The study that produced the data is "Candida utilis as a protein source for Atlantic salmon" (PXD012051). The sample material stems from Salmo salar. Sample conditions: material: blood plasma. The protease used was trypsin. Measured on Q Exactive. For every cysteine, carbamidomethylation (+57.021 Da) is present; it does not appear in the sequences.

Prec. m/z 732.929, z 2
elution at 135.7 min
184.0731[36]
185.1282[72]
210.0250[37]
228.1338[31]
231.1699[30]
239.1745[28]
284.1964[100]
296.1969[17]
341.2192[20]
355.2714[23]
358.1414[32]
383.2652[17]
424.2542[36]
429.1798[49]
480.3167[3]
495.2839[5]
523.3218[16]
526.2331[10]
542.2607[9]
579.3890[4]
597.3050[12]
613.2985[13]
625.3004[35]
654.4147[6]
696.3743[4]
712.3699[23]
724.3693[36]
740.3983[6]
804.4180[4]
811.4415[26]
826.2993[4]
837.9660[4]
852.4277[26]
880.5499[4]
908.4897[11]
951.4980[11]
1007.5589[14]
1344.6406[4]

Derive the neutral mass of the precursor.
Subtract 1.00728 from the m/z and multiply the result by 2: 1463.843 Da.

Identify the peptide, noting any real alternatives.
LAVVPEMAPVVQVL
P(correct): 0.99

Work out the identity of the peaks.
185.13 b2, 231.17 y2, 284.20 b3, 296.20 VVP internal, 341.22 y3-H2O, 355.27 a4, 358.14 PEM internal, 383.27 b4, 424.25 PVVQ internal, 429.18 PEMA internal, 480.32 b5, 523.32 PVVQV internal, 526.23 PEMAP internal, 625.30 PEMAPV internal, 654.41 y6, 740.40 b7, 811.44 b8, 908.49 b9, 1007.56 b10